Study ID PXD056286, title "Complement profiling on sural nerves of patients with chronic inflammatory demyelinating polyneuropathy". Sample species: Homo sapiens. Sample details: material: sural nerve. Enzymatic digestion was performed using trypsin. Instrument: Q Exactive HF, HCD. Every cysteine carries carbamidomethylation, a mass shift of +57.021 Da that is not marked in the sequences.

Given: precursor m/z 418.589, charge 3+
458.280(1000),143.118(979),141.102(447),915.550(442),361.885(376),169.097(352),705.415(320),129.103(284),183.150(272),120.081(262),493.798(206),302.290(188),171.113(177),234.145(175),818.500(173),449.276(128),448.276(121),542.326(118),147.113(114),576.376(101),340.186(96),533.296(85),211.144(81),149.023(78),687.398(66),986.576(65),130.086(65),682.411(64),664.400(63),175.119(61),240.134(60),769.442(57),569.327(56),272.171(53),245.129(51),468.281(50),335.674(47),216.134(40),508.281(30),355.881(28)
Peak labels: 129.103 y1-H2O, 130.086 y1-NH3, 141.102 PA-CO internal, 143.118 a2, 147.113 y1, 169.097 PA internal, 171.113 b2, 183.150 LP-CO internal, 211.144 LP internal, 216.134 y2-H2O, 234.145 y2, 340.186 PIE internal, 361.885 y10³⁺, 448.276 y4, 449.276 y8-H2O²⁺, 458.280 y8²⁺, 468.281 PIEK internal, 493.798 y9²⁺, 508.281 PAPIE internal, 542.326 y10²⁺, 569.327 PIEKT internal, 576.376 y5, 682.411 PIEKTI internal, 687.398 y6-H2O, 705.415 y6, 818.500 y7, 915.550 y8
ID: GLPAPIEKTISK
Confidence: 99%
Modified residues: none; Chemical formula: C57H100N14O17; Calculated mass: 1252.7391 Da; Bond coverage: 9 of 11; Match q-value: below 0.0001; Protein match: Immunoglobulin heavy constant gamma 2 (IGHG2, P01859); Protein positions: 206-217; Species: Homo sapiens; Measured neutral mass: 1252.745 Da; Order not shown by the fragments: G1-L2, T9-I10